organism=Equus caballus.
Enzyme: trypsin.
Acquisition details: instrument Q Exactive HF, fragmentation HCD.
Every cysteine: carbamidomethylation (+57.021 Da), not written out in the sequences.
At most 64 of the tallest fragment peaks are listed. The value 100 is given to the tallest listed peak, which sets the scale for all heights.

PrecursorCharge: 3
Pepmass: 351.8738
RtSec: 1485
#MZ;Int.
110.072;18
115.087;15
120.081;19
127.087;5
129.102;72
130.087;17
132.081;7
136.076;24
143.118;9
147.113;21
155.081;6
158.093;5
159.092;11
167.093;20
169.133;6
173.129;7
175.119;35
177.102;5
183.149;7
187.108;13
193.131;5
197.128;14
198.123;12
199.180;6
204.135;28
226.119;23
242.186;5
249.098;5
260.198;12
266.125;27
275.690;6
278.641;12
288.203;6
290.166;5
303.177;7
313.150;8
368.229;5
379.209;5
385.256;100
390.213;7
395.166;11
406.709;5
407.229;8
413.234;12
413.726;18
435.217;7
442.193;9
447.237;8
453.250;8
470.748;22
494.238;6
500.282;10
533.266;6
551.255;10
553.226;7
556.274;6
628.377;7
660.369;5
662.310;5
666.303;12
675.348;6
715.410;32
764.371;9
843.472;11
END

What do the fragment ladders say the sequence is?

Precursor at m/z 351.8738 and 3+, hence neutral mass 1052.600 Da.

y series read C-terminus first; origin at water plus a proton (19.018):
y1 175.119: +156.101 = R
y2 288.203: +113.084 = L/I
y3 385.256: +97.053 = P
y4 500.282: +115.026 = D
y5 628.377: +128.095 = K
y6 715.410: +87.033 = S
y7 843.472: +128.062 = Q
End of the y ladder to MH+: 210.13 = maybe L/I + P; order not shown

These steps get as far as <gap 210.13>QSKDPLR, leaving the gaps open. L = Leu or Ile.

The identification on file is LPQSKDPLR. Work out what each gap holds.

210.13: LP, 210.137 by calculation
The peptide's calculated mass is 1052.598 Da.

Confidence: firm
Marked peaks: y1-NH3+ at 158.093, y1+ at 175.119, a2+ at 183.149, y3++ at 193.131, y2+ at 288.203, internal PQS at 313.150, y3-NH3+ at 368.229, y3+ at 385.256, y7-H2O++ at 413.234, y7-NH3++ at 413.726, y4+ at 500.282, internal PQSKD at 556.274, y5+ at 628.377, y6+ at 715.410, y7+ at 843.472